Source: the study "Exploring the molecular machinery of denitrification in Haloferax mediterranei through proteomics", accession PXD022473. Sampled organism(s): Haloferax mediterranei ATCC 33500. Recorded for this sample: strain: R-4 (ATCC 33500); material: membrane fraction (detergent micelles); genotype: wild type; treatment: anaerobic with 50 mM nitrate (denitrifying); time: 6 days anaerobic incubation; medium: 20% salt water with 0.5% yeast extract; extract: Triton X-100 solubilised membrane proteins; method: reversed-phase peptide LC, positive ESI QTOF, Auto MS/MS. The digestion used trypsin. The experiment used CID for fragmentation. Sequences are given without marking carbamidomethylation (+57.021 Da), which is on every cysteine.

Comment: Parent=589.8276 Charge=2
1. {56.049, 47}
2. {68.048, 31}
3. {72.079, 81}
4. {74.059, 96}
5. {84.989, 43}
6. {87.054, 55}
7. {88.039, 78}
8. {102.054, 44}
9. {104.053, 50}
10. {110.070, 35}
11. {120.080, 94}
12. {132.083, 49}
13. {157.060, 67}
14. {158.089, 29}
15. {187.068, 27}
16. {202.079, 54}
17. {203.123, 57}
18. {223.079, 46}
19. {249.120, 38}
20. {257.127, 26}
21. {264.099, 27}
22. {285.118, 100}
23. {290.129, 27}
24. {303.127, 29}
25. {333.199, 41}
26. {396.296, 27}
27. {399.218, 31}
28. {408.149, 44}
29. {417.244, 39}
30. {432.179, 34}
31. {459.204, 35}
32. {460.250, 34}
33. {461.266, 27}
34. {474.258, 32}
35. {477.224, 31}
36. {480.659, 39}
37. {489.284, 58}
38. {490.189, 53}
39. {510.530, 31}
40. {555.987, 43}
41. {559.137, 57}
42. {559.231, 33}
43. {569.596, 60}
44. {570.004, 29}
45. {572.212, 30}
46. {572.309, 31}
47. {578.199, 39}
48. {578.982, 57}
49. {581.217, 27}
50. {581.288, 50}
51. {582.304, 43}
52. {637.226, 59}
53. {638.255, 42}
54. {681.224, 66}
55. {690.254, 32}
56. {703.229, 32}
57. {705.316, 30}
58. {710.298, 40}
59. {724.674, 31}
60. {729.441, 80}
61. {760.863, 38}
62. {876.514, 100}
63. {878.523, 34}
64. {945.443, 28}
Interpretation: NSTFGVLWVR (good)
Modifications: none
Chemical formula: C55H83N15O14
Calculated monoisotopic mass: 1177.6244 Da
Mass error: +13.8 ppm
Species: Haloferax mediterranei
Precursor neutral mass: 1177.641 Da
Residues whose order the peaks leave open: N1-S2, G5-R10
Matched peaks:
1. {56.049, 47} = unknown
2. {68.048, 31} = unknown
3. {72.079, 81} = immonium V
4. {74.059, 96} = immonium T
5. {84.989, 43} = unknown
6. {87.054, 55} = unknown
7. {88.039, 78} = unknown
8. {102.054, 44} = unknown
9. {104.053, 50} = unknown
10. {110.070, 35} = unknown
11. {120.080, 94} = immonium F
12. {132.083, 49} = unknown
13. {157.060, 67} = unknown
14. {158.089, 29} = unknown
15. {187.068, 27} = unknown
16. {202.079, 54} = b2
17. {203.123, 57} = unknown
18. {223.079, 46} = unknown
19. {249.120, 38} = unknown
20. {257.127, 26} = unknown
21. {264.099, 27} = unknown
22. {285.118, 100} = b3-H2O
23. {290.129, 27} = unknown
24. {303.127, 29} = b3
25. {333.199, 41} = unknown
26. {396.296, 27} = unknown
27. {399.218, 31} = unknown
28. {408.149, 44} = unknown
29. {417.244, 39} = unknown
30. {432.179, 34} = unknown
31. {459.204, 35} = unknown
32. {460.250, 34} = unknown
33. {461.266, 27} = unknown
34. {474.258, 32} = unknown
35. {477.224, 31} = unknown
36. {480.659, 39} = unknown
37. {489.284, 58} = y8^2
38. {490.189, 53} = b5-NH3
39. {510.530, 31} = unknown
40. {555.987, 43} = unknown
41. {559.137, 57} = unknown
42. {559.231, 33} = unknown
43. {569.596, 60} = unknown
44. {570.004, 29} = unknown
45. {572.212, 30} = unknown
46. {572.309, 31} = unknown
47. {578.199, 39} = unknown
48. {578.982, 57} = unknown
49. {581.217, 27} = unknown
50. {581.288, 50} = unknown
51. {582.304, 43} = unknown
52. {637.226, 59} = unknown
53. {638.255, 42} = unknown
54. {681.224, 66} = unknown
55. {690.254, 32} = unknown
56. {703.229, 32} = unknown
57. {705.316, 30} = unknown
58. {710.298, 40} = unknown
59. {724.674, 31} = unknown
60. {729.441, 80} = y6
61. {760.863, 38} = unknown
62. {876.514, 100} = y7
63. {878.523, 34} = unknown
64. {945.443, 28} = unknown